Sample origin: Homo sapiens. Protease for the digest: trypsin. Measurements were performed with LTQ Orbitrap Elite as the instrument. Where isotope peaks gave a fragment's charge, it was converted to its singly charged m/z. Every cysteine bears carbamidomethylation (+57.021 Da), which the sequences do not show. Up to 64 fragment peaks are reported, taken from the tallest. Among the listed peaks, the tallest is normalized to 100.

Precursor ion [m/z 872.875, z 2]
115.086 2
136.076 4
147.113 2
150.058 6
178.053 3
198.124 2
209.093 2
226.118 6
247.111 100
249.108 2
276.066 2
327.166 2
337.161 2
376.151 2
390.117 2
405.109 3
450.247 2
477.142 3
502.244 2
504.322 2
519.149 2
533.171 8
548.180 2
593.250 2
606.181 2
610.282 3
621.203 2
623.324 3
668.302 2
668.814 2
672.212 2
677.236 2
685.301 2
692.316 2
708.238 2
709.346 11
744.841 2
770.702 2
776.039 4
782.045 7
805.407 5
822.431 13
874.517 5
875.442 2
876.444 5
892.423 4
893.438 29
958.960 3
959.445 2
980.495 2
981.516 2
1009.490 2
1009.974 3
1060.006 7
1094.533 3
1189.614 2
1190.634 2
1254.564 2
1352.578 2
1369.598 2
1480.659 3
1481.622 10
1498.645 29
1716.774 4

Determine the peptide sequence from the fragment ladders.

With a charge of 2+, the precursor at m/z 872.875 amounts to 1743.735 Da as a neutral molecule.

We read the y series from the C-terminus, starting from water plus a proton (19.018):
y1 150.058: +131.040 = M
y2 247.111: +97.053 = P
y3 376.151: +129.040 = E
MH+ - last y ion: 1368.59 = a stretch of undetermined residues

The b series is read from the N-terminus and starts from a proton (1.007):
b(n) 337.161: +336.154 = a stretch of undetermined residues
b(n) 450.247: +113.086 = L/I
b(n) 610.282: +160.035 = C(+57.02)
b(n) 709.346: +99.064 = V
b(n) 822.431: +113.085 = L/I
b(n) 980.495: +158.064 = possibly A + S, or G + T (order not shown)
b(n) 1094.533: +114.038 = N
b(n) 1254.564: +160.031 = C(+57.02)
b(n) 1369.598: +115.034 = D
b(n) 1498.645: +129.047 = E
From the end of the b ladder to the whole peptide (MH+, less water): 228.09 = possibly M + P, or N + N (order not shown)

What the steps support is {336.154}LCVL{158.064}NCDEPM; they leave the rest open. Read L as L or I.

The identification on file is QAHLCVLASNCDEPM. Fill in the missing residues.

- QAH: calculated 336.155, observed 336.154
- AS: calculated 158.069, observed 158.064
Calculated mass 1743.738 Da; observed 1743.735 Da.

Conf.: almost certain
Interpreted peaks:
ion	m/z
y2	247.111
b13	1498.645
b7	822.431
b6	709.346
b13-NH3	1481.622
y1	150.058
b8-NH3	876.444
b7-NH3	805.407
internal CDE	405.109
b5	610.282
b10	1094.533
internal SNCD	477.142
b12	1369.598
internal NCDE	519.149
internal CD	276.066
b9	980.495
b4	450.247
b6-NH3	692.316
b12-NH3	1352.578
b5-NH3	593.250
b8-H2O	875.442
b12^2+	685.301
y3	376.151
b11	1254.564
b3	337.161